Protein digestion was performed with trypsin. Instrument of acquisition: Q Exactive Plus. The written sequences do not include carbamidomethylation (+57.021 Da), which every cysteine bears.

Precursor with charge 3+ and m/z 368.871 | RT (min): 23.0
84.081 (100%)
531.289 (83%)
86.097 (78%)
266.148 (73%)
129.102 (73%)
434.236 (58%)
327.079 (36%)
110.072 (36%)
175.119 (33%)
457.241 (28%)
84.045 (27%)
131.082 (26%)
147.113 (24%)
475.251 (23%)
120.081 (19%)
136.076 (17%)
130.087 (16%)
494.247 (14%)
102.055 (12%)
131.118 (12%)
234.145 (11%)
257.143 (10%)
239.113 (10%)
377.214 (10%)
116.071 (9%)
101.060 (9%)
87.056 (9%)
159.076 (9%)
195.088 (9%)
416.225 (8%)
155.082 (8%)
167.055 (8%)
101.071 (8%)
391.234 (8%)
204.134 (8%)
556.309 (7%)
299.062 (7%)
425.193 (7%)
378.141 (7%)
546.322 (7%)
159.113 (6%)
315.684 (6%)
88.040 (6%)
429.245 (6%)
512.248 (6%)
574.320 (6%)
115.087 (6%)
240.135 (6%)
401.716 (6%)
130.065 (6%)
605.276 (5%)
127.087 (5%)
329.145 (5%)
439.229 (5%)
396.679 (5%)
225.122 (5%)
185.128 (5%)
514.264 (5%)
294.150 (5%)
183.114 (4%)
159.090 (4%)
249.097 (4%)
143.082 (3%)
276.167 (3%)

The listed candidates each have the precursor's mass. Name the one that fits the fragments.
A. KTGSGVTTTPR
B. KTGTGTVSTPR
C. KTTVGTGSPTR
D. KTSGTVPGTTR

D, KTSGTVPGTTR. The number of matched b and y ions is 1 for A, 1 for B, 2 for C and 9 for D.

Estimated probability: 0.99
Marked peaks: y1 at 175.12, y2 at 276.17, y3 at 377.21, y4 at 434.24, y5 at 531.29, y5(2+) at 266.15, y6(2+) at 315.68, b5 at 475.25, b6 at 574.32, y4-18 at 416.23, y5-17 at 514.26, y5-18(2+) at 257.14, b5-18 at 457.24, b6-18 at 556.31, a6 at 546.32, imm(K-17) at 84.08